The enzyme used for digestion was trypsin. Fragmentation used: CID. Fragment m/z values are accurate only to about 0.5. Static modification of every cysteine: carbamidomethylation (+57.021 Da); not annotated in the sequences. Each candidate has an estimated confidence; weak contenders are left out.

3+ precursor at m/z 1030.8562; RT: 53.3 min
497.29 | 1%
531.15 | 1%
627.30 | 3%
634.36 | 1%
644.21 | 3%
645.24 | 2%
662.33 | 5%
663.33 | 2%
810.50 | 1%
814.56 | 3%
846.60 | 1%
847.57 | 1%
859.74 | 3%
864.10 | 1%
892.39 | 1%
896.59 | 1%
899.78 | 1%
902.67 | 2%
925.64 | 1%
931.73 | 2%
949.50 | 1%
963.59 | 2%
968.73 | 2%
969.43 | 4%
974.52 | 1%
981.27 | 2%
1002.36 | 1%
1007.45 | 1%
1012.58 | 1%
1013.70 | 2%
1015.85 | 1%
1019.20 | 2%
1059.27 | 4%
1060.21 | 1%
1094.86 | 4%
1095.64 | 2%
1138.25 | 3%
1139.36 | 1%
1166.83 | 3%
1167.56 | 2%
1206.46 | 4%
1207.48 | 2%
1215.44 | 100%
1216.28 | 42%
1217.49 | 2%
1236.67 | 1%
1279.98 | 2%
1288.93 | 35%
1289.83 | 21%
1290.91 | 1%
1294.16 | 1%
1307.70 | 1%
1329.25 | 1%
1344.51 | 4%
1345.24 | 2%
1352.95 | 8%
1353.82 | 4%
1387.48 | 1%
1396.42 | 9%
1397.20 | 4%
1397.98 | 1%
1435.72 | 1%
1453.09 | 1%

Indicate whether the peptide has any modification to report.
No reportable modification.

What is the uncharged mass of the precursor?
Neutral mass = 3 × (m/z − 1.00728) = 3089.547 Da.

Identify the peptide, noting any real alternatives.
GELSQFPGSAGVYAVYDKNGTLQYIGLSR
Confidence in the match: 99%

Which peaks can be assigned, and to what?
y17++ = 981.27, y19++ = 1059.27, y20++ = 1094.86, y21++ = 1138.25, y22++ = 1166.83, y23++ = 1215.44, y24++ = 1288.93, y24+++ = 859.74, y25++ = 1352.95, y26++ = 1396.42, b6 = 662.33, b6-H2O = 644.21, b6 isotope = 663.33

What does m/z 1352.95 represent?
m/z 1352.95 is assigned as y25++, that is, the last 25 residues (QFPGSAGVYAVYDKNGTLQYIGLSR), charge 2+.